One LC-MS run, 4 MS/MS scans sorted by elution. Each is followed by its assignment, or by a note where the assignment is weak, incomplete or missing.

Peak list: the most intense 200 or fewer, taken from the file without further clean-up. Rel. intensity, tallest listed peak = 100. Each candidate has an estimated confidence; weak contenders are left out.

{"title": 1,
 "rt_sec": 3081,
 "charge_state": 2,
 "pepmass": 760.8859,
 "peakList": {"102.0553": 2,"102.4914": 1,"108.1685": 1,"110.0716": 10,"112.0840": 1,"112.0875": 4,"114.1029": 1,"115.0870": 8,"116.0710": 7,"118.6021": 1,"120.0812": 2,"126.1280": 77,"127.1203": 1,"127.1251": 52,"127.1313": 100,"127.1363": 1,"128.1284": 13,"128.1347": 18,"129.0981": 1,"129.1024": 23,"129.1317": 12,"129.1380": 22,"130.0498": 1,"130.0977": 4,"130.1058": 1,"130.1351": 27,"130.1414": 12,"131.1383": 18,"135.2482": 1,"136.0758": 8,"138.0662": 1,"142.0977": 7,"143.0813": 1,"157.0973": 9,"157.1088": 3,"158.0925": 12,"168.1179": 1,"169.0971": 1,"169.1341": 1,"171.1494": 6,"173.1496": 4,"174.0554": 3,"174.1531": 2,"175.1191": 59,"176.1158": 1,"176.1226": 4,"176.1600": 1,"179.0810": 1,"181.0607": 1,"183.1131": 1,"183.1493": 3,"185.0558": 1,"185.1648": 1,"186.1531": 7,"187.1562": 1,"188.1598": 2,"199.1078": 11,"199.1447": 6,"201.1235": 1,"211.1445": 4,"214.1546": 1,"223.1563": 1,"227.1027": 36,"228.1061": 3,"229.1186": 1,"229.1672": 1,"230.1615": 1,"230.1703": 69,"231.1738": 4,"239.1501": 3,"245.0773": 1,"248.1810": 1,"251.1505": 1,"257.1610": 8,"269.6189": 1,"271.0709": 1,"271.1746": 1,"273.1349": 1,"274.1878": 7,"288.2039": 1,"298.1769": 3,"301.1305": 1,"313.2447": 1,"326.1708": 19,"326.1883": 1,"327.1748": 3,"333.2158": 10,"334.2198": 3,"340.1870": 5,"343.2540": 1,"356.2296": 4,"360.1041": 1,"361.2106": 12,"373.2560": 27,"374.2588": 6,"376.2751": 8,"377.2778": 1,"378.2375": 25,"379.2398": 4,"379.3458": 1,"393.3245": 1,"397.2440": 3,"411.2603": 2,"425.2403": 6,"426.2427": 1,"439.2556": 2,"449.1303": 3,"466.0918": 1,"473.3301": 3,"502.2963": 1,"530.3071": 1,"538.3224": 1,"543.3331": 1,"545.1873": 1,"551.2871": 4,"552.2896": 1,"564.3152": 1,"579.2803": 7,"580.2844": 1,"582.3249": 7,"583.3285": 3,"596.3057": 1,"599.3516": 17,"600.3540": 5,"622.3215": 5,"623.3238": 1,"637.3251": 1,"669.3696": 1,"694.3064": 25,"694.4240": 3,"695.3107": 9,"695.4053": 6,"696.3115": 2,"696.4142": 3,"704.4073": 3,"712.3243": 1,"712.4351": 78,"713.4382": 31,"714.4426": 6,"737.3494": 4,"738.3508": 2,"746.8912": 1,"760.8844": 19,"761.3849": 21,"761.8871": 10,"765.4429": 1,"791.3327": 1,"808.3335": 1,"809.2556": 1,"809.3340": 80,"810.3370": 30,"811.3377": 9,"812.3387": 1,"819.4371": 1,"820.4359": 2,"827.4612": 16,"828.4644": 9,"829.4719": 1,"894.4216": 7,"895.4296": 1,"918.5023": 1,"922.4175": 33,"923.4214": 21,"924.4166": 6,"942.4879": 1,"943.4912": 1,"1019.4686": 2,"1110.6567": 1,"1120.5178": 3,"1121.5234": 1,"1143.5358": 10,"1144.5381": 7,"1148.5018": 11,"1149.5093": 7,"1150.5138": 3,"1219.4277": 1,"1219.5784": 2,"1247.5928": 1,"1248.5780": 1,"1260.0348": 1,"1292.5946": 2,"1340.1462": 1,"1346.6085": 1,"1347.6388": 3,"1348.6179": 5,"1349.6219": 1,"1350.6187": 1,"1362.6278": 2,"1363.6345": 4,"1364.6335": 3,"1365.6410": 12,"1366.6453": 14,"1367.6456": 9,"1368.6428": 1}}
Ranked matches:
1) (tmt)-MW(diox)DDLPEVVR (90%)
Marked peaks: y1 (175.1191); y2 (274.1878); y3 (373.2560); y4 (502.2963); y5 (599.3516); y6 (712.4351); y7 (827.4612); y8 (942.4879); b1 (361.2106); b2 (579.2803); b3 (694.3064); b4 (809.3340); b5 (922.4175); b6 (1019.4686); b8 (1247.5928); y1-H2O (157.1088); y1-NH3 (158.0925); y2-NH3 (257.1610); y3-NH3 (356.2296); y5-NH3 (582.3249); y6-H2O (694.4240); y6-NH3 (695.4053); y9-NH3 (1143.5358); a1 (333.2158); a2 (551.2871); a5 (894.4216); a8 (1219.5784); precursor++ (760.8844); int VV-CO (171.1494); int LP-CO (183.1493); int PE-CO (199.1078); int VV (199.1447); int DL-CO (201.1235); int LP (211.1445); int PE (227.1027); int DL (229.1186); int DLP (326.1708); int LPE (340.1870); int PEVV (425.2403); int LPEV (439.2556); int W(diox)DD (449.1303); imm E (102.0553); imm R-NH3 (112.0875); tag ion (230.1703); reporter ion (126.1280); reporter ion (127.1203); reporter ion (127.1251); reporter ion (127.1313); reporter ion (127.1363); reporter ion (128.1284); reporter ion (128.1347); reporter ion (129.1317); reporter ion (129.1380); reporter ion (130.1351); reporter ion (130.1414); reporter ion (131.1383); y1 iso1 (176.1226); int PE iso1 (228.1061); tag ion iso1 (231.1738); int DLP iso1 (327.1748); a1 iso1 (334.2198); y3 iso1 (374.2588); int PEVV iso1 (426.2427); a2 iso1 (552.2896); b2 iso1 (580.2844); y5-NH3 iso1 (583.3285); y5 iso1 (600.3540); b3 iso1 (695.3107); b3 iso2 (696.3115); y6-NH3 iso1 (696.4142); y6 iso1 (713.4382); y6 iso2 (714.4426); precursor++ iso1 (761.3849); precursor++ iso2 (761.8871); b4 iso1 (810.3370); b4 iso2 (811.3377); b4 iso3 (812.3387); y7 iso1 (828.4644); y7 iso2 (829.4719); a5 iso1 (895.4296); b5 iso1 (923.4214); b5 iso2 (924.4166); y8 iso1 (943.4912); y9-NH3 iso1 (1144.5381)

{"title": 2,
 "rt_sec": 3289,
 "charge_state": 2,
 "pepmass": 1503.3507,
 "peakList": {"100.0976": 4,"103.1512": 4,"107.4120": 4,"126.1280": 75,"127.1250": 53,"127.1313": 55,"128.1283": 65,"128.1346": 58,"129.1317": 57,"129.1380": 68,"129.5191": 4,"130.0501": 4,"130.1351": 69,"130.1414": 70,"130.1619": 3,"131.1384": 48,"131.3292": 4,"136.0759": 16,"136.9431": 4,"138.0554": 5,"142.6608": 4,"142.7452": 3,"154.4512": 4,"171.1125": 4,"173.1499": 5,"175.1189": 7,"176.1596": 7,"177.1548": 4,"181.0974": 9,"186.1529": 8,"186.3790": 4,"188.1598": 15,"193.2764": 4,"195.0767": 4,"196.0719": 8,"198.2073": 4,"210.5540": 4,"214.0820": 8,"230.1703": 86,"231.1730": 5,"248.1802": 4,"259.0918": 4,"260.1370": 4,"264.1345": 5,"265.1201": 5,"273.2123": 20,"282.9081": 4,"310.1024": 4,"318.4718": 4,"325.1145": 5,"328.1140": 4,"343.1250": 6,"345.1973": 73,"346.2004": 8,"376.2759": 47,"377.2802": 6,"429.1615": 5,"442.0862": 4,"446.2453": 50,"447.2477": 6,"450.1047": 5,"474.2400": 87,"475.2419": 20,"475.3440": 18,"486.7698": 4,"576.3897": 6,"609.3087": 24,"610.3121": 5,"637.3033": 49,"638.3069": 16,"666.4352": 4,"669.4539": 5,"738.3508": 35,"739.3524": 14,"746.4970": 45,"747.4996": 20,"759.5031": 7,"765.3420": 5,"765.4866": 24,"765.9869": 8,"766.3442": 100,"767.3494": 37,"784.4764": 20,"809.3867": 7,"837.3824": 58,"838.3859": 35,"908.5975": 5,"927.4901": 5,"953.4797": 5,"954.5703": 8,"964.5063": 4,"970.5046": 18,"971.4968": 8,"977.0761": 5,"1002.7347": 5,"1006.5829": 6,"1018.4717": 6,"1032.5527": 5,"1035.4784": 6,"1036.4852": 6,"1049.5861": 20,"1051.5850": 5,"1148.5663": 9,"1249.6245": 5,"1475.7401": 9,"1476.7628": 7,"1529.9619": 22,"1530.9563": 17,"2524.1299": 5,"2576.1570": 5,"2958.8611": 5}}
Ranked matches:
1) (tmt)-DEYEAPTIVLDPTIK(tmt)DGLTVK(tmt) isolated at M+1 (90%)
Marked peaks: y1 (376.2759); y2 (475.3440); y3 (576.3897); y5 (746.4970); y10 (1529.9619); y10++ (765.4866); b1 (345.1973); b2 (474.2400); b3 (637.3033); b4 (766.3442); b5 (837.3824); b7 (1035.4784); b8 (1148.5663); b11 (1475.7401); a2 (446.2453); a3 (609.3087); a4 (738.3508); a5 (809.3867); int GL (171.1125); int PTIK(tmt) (669.4539); int PTIK(tmt)D (784.4764); imm Y (136.0759); tag ion (230.1703); reporter ion (126.1280); reporter ion (127.1250); reporter ion (127.1313); reporter ion (128.1283); reporter ion (128.1346); reporter ion (129.1317); reporter ion (129.1380); reporter ion (130.1351); reporter ion (130.1414); reporter ion (131.1384); tag ion iso1 (231.1730); b1 iso1 (346.2004); y1 iso1 (377.2802); a2 iso1 (447.2477); b2 iso1 (475.2419); a3 iso1 (610.3121); b3 iso1 (638.3069); a4 iso1 (739.3524); y5 iso1 (747.4996); y10++ iso1 (765.9869); b4 iso1 (767.3494); b5 iso1 (838.3859); b7 iso1 (1036.4852); y10 iso1 (1530.9563)

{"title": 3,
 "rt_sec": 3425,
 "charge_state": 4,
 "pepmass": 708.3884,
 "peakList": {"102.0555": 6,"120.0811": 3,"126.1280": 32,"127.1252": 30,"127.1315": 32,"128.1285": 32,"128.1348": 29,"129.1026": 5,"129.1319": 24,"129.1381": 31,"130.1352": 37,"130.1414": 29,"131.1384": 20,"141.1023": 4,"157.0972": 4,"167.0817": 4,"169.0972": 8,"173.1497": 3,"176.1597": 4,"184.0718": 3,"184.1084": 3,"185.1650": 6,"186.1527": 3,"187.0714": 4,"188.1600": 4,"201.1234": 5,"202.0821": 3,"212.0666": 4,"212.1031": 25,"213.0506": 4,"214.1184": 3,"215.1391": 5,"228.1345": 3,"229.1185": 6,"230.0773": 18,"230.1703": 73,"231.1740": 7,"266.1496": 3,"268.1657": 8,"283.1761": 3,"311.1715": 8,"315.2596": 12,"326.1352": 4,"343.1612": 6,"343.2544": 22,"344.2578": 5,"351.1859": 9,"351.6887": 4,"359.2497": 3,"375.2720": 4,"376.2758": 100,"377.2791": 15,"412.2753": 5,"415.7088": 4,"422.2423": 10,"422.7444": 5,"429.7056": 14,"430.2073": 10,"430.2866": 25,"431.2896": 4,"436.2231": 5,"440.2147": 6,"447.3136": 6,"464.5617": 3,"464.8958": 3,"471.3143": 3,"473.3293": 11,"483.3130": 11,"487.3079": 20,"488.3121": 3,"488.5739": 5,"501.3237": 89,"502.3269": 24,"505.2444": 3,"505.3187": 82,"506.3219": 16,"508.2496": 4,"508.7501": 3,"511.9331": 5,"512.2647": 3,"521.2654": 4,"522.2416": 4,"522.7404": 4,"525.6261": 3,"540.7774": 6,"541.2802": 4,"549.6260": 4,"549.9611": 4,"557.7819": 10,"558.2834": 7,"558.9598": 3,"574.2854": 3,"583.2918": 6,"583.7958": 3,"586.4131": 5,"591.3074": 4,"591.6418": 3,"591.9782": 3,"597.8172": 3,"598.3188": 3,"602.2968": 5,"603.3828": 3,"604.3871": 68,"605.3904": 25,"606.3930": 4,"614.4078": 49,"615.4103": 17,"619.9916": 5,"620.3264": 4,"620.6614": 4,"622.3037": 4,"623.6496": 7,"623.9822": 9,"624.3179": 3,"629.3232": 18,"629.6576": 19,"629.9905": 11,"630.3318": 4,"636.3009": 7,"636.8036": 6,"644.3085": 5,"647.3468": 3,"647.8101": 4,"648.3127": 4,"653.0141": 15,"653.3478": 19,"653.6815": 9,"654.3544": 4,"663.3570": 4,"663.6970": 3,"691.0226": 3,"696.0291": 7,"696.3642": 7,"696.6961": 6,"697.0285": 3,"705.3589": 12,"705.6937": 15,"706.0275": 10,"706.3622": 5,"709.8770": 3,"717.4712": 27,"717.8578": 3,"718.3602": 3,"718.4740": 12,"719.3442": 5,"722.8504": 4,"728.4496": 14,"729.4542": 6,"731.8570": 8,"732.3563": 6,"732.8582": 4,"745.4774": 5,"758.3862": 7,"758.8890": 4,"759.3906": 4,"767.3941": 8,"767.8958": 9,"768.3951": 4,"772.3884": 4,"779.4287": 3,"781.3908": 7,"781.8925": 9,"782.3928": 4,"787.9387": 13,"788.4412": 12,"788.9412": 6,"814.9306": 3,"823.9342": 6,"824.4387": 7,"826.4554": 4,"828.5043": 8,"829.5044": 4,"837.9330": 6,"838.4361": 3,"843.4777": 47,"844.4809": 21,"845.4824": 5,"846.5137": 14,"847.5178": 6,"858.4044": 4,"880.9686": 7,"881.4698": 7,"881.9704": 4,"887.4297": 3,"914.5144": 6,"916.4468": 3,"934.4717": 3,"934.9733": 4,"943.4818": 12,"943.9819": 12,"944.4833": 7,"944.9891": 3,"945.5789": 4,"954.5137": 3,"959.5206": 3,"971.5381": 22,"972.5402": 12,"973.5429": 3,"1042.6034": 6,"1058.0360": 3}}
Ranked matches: unidentified

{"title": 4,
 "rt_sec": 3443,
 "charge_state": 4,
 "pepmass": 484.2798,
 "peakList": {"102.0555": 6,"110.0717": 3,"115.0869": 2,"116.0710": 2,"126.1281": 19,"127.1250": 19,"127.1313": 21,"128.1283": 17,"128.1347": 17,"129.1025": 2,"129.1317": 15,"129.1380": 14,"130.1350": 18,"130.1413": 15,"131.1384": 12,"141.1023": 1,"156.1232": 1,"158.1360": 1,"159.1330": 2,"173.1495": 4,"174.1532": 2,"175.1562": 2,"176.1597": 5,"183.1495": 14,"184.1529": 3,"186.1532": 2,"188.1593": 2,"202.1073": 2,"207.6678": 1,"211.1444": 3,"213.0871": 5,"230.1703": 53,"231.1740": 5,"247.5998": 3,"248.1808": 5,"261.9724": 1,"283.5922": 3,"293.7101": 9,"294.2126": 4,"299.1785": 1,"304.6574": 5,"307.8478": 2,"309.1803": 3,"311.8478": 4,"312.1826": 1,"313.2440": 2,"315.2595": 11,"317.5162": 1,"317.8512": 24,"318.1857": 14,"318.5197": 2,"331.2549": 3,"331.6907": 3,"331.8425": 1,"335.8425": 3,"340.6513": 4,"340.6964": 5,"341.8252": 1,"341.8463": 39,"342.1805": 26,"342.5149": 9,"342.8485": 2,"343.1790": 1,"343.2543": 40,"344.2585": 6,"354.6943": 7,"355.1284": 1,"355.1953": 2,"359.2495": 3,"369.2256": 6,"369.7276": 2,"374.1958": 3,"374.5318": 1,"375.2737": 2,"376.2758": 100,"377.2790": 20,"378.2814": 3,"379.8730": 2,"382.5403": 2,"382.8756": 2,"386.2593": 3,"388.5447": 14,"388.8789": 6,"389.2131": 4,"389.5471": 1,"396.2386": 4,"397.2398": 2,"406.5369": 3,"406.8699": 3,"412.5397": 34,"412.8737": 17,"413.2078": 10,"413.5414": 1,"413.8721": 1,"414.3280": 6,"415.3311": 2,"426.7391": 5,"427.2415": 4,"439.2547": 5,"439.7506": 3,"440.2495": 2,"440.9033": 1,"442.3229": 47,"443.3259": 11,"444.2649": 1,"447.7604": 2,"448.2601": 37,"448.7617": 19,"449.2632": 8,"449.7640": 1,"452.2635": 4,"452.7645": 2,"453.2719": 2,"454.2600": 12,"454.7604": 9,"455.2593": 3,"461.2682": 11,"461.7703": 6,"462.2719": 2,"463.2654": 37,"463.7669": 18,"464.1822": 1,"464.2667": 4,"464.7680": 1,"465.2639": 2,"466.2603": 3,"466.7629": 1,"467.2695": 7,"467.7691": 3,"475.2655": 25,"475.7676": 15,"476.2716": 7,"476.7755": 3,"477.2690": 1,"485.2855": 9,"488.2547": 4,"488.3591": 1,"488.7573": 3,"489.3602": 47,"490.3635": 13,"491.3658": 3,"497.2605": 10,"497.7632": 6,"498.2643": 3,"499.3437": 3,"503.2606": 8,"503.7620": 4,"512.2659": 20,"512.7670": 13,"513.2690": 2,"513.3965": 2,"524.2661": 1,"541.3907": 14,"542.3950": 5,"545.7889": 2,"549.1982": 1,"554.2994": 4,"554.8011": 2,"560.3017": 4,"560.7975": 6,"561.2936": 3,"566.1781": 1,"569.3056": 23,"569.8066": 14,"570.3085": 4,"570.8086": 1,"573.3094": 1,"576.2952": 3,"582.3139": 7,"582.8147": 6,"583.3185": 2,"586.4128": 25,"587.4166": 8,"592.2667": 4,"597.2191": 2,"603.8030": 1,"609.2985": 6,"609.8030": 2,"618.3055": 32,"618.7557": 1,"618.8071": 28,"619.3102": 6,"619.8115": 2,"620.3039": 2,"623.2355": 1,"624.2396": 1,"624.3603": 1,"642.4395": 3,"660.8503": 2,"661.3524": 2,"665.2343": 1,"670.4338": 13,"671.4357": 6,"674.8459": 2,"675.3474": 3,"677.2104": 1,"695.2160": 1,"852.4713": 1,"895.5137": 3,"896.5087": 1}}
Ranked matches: unidentified

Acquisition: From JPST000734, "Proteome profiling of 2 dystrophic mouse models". The sample was prepared from Mus musculus. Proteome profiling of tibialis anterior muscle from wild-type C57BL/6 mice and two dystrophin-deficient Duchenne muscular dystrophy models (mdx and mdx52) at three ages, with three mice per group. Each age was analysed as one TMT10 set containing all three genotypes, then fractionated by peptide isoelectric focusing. Sample conditions: strain: C57BL/6 background; material: tibialis anterior muscle; health: mixed: healthy and Duchenne muscular dystrophy models; time: 80 weeks of age; multiplexed genotypes: wild type, mdx, mdx52 (3 mice each); fraction: IEF fraction 19. The proteins underwent trypsin digestion. Mass spectrometer: Q Exactive. Fragmentation method: HCD.